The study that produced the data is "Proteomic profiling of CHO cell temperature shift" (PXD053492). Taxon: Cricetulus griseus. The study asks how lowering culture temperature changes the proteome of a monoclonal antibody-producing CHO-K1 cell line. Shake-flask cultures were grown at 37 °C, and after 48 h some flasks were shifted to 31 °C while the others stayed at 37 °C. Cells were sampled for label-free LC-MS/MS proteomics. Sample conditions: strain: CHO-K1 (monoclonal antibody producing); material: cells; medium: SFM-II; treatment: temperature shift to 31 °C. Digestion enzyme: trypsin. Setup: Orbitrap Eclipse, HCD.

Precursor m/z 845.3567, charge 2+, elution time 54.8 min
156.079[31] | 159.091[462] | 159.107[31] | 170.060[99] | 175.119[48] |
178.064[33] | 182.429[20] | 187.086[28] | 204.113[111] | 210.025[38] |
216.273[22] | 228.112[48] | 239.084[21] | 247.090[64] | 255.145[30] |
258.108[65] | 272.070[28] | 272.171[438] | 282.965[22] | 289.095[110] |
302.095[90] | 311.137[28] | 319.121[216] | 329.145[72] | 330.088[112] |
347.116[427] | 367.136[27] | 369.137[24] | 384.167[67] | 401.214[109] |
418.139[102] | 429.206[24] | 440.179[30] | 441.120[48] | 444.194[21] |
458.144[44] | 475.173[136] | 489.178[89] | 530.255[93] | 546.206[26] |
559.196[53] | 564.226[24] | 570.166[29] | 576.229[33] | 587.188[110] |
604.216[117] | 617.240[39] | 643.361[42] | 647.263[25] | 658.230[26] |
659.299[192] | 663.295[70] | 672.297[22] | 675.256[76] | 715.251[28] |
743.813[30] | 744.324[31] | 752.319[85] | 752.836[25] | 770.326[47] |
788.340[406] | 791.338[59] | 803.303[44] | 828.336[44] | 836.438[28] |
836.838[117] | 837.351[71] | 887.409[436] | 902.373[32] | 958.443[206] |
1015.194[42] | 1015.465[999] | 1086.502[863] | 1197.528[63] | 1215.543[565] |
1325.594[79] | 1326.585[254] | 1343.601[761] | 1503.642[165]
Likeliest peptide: WC(cam)QEAGAVEEEEPR
Certainty: secure
Modifications: carbamidomethylation on C2
Chemical formula: C70H104N20O27S
Monoisotopic mass: 1688.7100 Da
Matched intensity: 84%
Cleavages seen: 13 of 13
Fragment assignments:
* 159.09 = imm. W
* 175.12 = y1
* 255.15 = y2-NH3
* 258.11 = internal-QE
* 272.17 = y2
* 289.10 = internal-C(cam)Q
* 311.14 = internal-QEA-H2O
* 319.12 = a2
* 329.15 = internal-QEA
* 347.12 = b2
* 401.21 = y3
* 418.14 = internal-C(cam)QE
* 458.14 = b3-NH3
* 475.17 = b3
* 489.18 = internal-C(cam)QEA
* 530.26 = y4
* 587.19 = b4-NH3
* 604.22 = b4
* 647.26 = a5
* 658.23 = b5-NH3
* 659.30 = y5
* 663.30 = y12-H2O 2+
* 672.30 = y12 2+
* 675.26 = b5
* 715.25 = b6-NH3
* 743.81 = y13-NH3 2+
* 752.32 = y13 2+
* 770.33 = y6-H2O
* 788.34 = y6
* 803.30 = b7
* 836.84 = precursor-NH3 2+
* 887.41 = y7
* 902.37 = b8
* 958.44 = y8
* 1015.47 = y9
* 1086.50 = y10
* 1197.53 = y11-H2O
* 1215.54 = y11
* 1325.59 = y12-H2O
* 1326.59 = y12-NH3
* 1343.60 = y12
* 1503.64 = y13